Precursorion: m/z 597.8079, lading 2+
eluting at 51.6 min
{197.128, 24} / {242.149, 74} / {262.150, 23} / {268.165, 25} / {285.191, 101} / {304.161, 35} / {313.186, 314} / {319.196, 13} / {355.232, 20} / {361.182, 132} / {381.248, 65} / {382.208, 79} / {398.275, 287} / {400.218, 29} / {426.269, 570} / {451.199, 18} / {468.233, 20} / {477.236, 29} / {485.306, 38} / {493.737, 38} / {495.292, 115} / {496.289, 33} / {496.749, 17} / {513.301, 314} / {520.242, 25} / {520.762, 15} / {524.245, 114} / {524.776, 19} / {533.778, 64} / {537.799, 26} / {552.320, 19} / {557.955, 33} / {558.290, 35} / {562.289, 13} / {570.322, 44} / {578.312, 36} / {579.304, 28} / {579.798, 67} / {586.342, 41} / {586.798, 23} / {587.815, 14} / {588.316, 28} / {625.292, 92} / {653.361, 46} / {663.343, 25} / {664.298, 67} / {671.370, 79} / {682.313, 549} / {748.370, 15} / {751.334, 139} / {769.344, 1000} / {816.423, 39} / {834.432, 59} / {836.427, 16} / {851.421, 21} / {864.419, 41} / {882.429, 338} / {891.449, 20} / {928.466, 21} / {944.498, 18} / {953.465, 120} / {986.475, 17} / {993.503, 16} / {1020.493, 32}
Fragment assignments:
m/z 304.161: y2
m/z 361.182: y3
m/z 524.245: y4
m/z 625.292: y5
m/z 682.313: y6
m/z 769.344: y7
m/z 882.429: y8
m/z 953.465: y9
m/z 477.236: y9 2+
m/z 533.778: y10 2+
m/z 562.289: y11 2+
m/z 242.149: b3
m/z 313.186: b4
m/z 426.269: b5
m/z 513.301: b6
m/z 570.322: b7
m/z 671.370: b8
m/z 834.432: b9
m/z 891.449: b10
m/z 1020.493: b11
m/z 664.298: y6-H2O
m/z 751.334: y7-H2O
m/z 864.419: y8-H2O
m/z 468.233: y9-H2O 2+
m/z 524.776: y10-H2O 2+
m/z 495.292: b6-H2O
m/z 653.361: b8-H2O
m/z 816.423: b9-H2O
m/z 285.191: a4
m/z 398.275: a5
m/z 485.306: a6
m/z 355.232: internal-GLAI
Best match: AGLAISGTYGER
Confidence: 0.99
Elemental formula: C51H83N15O18
Precursor neutral mass: 1193.601 Da
Order taken from the database: none

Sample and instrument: Peptides were generated by digestion with trypsin. Mass spectrometer: LTQ Orbitrap Velos. Fragmentation method: CID.